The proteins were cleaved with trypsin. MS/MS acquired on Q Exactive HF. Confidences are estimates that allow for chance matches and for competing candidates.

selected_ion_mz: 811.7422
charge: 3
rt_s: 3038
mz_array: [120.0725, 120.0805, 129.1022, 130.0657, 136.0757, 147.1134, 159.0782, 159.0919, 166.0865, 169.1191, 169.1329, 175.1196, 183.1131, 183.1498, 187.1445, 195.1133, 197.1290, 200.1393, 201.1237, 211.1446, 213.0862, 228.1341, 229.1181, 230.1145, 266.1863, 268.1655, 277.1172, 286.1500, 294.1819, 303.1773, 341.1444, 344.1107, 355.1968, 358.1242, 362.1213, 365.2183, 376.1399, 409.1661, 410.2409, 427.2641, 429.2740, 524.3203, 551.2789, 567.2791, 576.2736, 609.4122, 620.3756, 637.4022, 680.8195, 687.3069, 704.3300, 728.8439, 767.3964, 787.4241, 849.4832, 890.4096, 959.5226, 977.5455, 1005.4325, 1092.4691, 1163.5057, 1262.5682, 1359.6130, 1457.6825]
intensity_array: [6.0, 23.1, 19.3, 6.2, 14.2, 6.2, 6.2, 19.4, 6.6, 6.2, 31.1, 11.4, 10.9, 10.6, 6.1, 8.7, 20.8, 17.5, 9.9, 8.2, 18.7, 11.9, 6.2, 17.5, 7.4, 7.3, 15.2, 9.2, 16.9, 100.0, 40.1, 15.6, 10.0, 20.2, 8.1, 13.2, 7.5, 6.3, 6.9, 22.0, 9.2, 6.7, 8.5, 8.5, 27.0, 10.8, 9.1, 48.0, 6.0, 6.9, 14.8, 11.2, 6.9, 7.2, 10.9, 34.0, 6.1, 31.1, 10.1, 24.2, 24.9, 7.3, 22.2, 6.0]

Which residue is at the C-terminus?
Arginine, i.e. R.

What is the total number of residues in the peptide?
Residue count: 22.

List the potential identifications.
KANLPLPDQPPVASDWQSADQR
Match confidence: confident
Runners-up: none close

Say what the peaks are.
159.0919,Imm-W
169.1329,int(PV-CO)
175.1196,y1+
183.1131,b2-NH3+
183.1498,int(LP-CO)
195.1133,int(PP)
197.1290,int(PV)
200.1393,b2+
211.1446,int(LP)
213.0862,int(PD)
228.1341,int(NL)
268.1655,int(PVA)
286.1500,y2-NH3+
294.1819,int(PPV)
303.1773,y2+
341.1444,int(PDQ)
355.1968,int(PVAS)
365.2183,int(PPVA)
410.2409,b4-NH3+
427.2641,b4+
524.3203,b5+
551.2789,int(PLPDQ)
567.2791,int(PPVASD)
576.2736,y5+
620.3756,b6-NH3+
637.4022,b6+
687.3069,y6-NH3+
704.3300,y6+
728.8439,y13++
849.4832,b8+
890.4096,y7+
959.5226,b9-H2O+
977.5455,b9+
1005.4325,y8+
1092.4691,y9+
1163.5057,y10+
1262.5682,y11+
1359.6130,y12+

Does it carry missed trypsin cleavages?
1 in total, after K1.

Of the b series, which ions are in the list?
b2, b4, b5, b6, b8 and b9.